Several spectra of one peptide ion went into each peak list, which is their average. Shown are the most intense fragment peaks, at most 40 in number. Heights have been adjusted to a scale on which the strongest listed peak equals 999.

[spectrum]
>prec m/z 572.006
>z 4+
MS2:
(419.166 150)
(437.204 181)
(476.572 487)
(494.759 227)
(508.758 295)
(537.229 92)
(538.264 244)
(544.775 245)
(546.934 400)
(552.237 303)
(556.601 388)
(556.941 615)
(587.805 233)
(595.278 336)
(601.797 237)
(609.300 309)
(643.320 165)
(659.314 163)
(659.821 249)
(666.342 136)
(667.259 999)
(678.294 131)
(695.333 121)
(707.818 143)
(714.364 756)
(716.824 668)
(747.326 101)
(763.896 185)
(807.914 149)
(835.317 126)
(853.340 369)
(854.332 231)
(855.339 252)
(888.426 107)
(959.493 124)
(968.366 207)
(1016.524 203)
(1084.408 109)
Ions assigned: 437.204 [y3], 552.237 [y4], 667.259 [y5], 853.340 [y6], 968.366 [y7], 959.493 [b11], 1016.524 [b12], 508.758 [b12++], 601.797 [b13++], 659.314 [b14++], 716.824 [b15++], 835.317 [y6-H2O], 707.818 [b15-H2O++], 659.821 [b14++ isotope], 854.332 [y6 isotope], 855.339 [y6 2nd isotope]
Top candidate: KPPLHASGGGGGWDDWDDDFR, probability 0.90
Modified residues: none
Calculated mass: 2283.9934 Da
Order taken from the database: K1-G11, D19-R21

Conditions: Source organism: Zea mays. These are CID spectra.